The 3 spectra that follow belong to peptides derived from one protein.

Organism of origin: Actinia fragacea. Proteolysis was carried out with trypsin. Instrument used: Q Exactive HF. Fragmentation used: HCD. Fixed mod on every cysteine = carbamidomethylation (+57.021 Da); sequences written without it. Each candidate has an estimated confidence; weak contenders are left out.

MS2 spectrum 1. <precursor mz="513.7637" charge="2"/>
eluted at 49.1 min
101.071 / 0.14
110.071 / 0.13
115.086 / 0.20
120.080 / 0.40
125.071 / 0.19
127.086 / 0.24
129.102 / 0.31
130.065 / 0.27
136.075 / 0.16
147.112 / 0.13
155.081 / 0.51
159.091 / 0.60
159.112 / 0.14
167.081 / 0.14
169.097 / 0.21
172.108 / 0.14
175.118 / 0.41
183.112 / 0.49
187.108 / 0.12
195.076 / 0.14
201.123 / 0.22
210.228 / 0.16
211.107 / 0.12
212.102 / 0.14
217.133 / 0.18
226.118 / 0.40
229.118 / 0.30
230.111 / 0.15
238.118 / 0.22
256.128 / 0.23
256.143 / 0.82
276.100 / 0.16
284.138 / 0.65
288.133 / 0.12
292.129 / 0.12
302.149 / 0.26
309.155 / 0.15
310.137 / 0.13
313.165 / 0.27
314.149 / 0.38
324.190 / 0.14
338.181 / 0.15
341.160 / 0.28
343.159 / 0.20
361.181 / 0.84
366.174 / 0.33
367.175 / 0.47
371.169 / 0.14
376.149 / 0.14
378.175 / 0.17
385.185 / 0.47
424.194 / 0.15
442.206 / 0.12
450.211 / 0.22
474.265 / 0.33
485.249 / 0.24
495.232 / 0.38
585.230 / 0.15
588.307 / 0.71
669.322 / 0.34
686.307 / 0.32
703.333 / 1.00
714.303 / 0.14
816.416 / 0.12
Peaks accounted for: {"175.12": "y1+", "361.18": "y3+", "474.27": "y4+", "588.31": "y5+", "703.33": "y6+", "816.42": "y7+", "211.11": "b2+", "324.19": "b3+", "686.31": "y6-NH3+", "183.11": "a2+", "343.16": "int LDN", "101.07": "Q immonium"}
Assignment: [Gln->pyro-Glu]-QVLDNLGER [almost certain]

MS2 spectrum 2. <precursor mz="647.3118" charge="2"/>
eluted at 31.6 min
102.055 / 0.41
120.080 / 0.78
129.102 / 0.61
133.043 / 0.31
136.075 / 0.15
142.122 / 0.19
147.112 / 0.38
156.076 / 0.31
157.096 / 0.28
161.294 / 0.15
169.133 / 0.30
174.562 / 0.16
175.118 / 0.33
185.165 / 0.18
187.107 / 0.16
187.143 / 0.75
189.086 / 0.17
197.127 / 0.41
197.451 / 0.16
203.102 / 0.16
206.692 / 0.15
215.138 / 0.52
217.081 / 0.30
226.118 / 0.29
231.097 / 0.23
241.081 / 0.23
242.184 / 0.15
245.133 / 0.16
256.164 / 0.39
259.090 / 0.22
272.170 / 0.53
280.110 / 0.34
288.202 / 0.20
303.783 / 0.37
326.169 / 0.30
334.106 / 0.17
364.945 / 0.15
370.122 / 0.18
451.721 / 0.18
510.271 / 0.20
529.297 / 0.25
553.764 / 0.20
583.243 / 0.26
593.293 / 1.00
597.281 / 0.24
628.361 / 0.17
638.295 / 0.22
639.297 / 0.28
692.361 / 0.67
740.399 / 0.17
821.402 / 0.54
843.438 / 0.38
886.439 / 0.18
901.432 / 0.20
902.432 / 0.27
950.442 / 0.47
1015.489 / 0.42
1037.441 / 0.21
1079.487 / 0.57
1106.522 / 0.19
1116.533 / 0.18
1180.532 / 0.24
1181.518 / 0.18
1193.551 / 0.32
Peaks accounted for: {"147.11": "y1+", "593.29": "y5+", "692.36": "y6+", "821.40": "y7+", "950.44": "y8+", "1079.49": "y9+", "1180.53": "y10+", "215.14": "b2+", "129.10": "y1-H2O+", "242.18": "y2-H2O+", "529.30": "y5-CH4SO+", "628.36": "y6-CH4SO+", "1015.49": "y9-CH4SO+", "1116.53": "y10-CH4SO+", "197.13": "b2-H2O+", "326.17": "b3-H2O+", "187.14": "a2+", "334.11": "int GEM[Oxidation]", "102.06": "E immonium"}
Assignment: LTEEEVGEM[Oxidation]IK [almost certain]

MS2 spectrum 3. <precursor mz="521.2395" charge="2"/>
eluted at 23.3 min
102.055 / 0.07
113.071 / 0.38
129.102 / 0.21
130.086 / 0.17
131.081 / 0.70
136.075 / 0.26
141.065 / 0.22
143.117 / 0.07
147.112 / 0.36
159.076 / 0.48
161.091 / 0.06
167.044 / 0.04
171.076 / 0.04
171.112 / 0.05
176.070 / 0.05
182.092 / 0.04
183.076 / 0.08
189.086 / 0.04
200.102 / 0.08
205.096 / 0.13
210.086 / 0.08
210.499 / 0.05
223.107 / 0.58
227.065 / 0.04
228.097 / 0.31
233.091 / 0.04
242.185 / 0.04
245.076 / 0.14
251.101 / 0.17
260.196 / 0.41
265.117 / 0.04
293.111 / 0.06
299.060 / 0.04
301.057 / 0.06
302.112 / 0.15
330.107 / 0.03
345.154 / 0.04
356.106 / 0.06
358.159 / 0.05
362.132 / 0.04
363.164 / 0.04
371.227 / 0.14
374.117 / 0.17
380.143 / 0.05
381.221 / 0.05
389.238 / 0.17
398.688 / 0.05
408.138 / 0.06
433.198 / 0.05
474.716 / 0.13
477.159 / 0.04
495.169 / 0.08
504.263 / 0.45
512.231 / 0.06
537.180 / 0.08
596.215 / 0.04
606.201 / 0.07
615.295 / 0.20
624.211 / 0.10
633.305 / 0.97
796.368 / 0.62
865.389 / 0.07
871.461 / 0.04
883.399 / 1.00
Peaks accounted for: {"147.11": "y1+", "260.20": "y2+", "389.24": "y3+", "504.26": "y4+", "633.31": "y5+", "796.37": "y6+", "398.69": "y6++", "883.40": "y7+", "159.08": "b2+", "129.10": "y1-H2O+", "130.09": "y1-NH3+", "242.19": "y2-H2O+", "371.23": "y3-H2O+", "615.30": "y5-H2O+", "865.39": "y7-H2O+", "433.20": "y7-H2O++", "141.07": "b2-H2O+", "228.10": "b3-H2O+", "131.08": "a2+", "512.23": "p-H2O++", "161.09": "int TS-CO", "171.08": "int TS-H2O", "189.09": "int TS", "223.11": "int SY-CO", "227.07": "int ED-H2O", "233.09": "int SY-H2O", "245.08": "int ED", "251.10": "int SY", "265.12": "int YE-CO", "293.11": "int YE", "356.11": "int EDE-H2O", "358.16": "int DEL", "362.13": "int SYE-H2O", "374.12": "int EDE", "380.14": "int SYE", "408.14": "int YED", "495.17": "int SYED", "537.18": "int YEDE", "102.06": "E immonium", "136.08": "Y immonium"}
Assignment: GTSYEDELK [almost certain]

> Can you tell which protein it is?
Calmodulin-like (LOC116305663, A0A6P8IVY9, Actinia tenebrosa).

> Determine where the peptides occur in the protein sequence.
GTSYEDELK (79-87), QVLDNLGER (108-116), LTEEEVGEMIK (117-127).

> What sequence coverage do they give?
19% (29 of 154 residues).